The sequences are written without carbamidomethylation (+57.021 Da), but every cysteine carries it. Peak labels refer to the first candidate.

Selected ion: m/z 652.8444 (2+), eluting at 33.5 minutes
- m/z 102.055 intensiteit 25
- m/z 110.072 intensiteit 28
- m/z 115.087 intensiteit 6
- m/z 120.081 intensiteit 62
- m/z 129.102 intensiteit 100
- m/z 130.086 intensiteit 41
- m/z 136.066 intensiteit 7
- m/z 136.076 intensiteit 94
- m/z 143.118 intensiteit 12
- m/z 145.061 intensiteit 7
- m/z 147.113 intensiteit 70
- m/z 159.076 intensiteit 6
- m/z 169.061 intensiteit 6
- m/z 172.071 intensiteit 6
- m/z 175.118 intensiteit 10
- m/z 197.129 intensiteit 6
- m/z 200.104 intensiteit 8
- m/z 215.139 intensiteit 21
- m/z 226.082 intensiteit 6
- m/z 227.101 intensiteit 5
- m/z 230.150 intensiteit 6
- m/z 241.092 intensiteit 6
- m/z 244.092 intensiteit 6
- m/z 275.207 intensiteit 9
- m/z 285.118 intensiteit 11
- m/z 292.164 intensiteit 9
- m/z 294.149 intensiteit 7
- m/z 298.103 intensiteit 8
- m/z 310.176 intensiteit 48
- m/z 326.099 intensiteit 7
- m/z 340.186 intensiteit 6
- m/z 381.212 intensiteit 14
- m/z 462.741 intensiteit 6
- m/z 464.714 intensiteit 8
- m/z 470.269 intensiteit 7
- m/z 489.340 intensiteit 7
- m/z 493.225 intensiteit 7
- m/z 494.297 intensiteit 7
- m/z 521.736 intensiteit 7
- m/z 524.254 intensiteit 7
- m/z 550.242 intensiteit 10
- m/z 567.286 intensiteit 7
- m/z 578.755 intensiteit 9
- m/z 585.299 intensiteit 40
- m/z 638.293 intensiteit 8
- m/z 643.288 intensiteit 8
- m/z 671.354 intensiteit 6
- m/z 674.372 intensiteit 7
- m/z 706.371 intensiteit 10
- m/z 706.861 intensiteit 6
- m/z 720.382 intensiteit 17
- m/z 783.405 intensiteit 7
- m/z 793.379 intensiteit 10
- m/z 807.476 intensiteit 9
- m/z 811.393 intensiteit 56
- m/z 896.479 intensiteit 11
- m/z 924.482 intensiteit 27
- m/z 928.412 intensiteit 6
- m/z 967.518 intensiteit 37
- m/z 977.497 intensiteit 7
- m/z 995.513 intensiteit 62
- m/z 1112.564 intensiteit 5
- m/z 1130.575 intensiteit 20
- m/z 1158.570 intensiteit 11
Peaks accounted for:
y1+	147.113
y2+	310.176
y3+	381.212
y4+	494.297
y6+	720.382
b4+	470.269
b5+	585.299
b7+	811.393
b8+	924.482
b8++	462.741
b9+	995.513
b10+	1158.570
y1-H2O+	129.102
y1-NH3+	130.086
y2-H2O+	292.164
b5-H2O+	567.286
b7-H2O+	793.379
b9-H2O+	977.497
a1+	102.055
a2+	215.139
a8+	896.479
a9+	967.518
a10+	1130.575
int(PE)	227.101
int(PEL)	340.186
imm(Y)	136.076
Peptide call: EIARDPELAYK
Estimated confidence: 99%
Monoisotopic mass: 1303.6772 Da
Bonds covered: 6 of 10
Residues whose order the peaks leave open: E1-R4, P6-E7

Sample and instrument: Proteolytic enzyme: trypsin. Mass spectrometer: Q Exactive. Fragmentation method: HCD.